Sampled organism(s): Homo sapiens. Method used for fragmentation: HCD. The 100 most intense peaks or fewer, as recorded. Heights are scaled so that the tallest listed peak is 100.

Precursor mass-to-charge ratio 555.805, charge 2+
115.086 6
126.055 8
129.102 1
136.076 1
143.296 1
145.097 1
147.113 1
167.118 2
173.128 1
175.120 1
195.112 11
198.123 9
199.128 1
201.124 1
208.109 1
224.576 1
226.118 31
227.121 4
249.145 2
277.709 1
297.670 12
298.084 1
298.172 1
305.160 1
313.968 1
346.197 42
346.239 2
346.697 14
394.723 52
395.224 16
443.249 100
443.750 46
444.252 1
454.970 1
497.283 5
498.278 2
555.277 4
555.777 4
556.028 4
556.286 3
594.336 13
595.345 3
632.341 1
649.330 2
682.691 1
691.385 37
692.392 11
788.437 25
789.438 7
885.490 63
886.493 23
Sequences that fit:
* PQPPPPPPQR, very strong
Formula: C51H79N15O13
Matched intensity: 92%
Backbone bonds with an ion: 6 of 9
Source protein: Multivesicular body subunit 12B (MVB12B, Q9H7P6)
Protein positions: 16-25
Species: Homo sapiens
Precursor neutral mass: 1109.595 Da
Annotation:
mz,ion
443.249,y8++
885.490,y8+
394.723,y7++
443.750,y8++ M+1
346.197,y6++
691.385,y6+
226.118,b2+
788.437,y7+
886.493,y8+ M+1
395.224,y7++ M+1
346.697,y6++ M+1
594.336,y5+
297.670,y5++
692.392,y6+ M+1
195.112,internal-PP
198.123,a2+
789.438,y7+ M+1
497.283,y4+
227.121,b2+ M+1
595.345,y5+ M+1
167.118,internal-PP-CO
298.172,y5++ M+1
305.160,b3-H2O+
444.252,y8++ M+2
208.109,b2-H2O+
199.128,a2+ M+1
175.120,y1+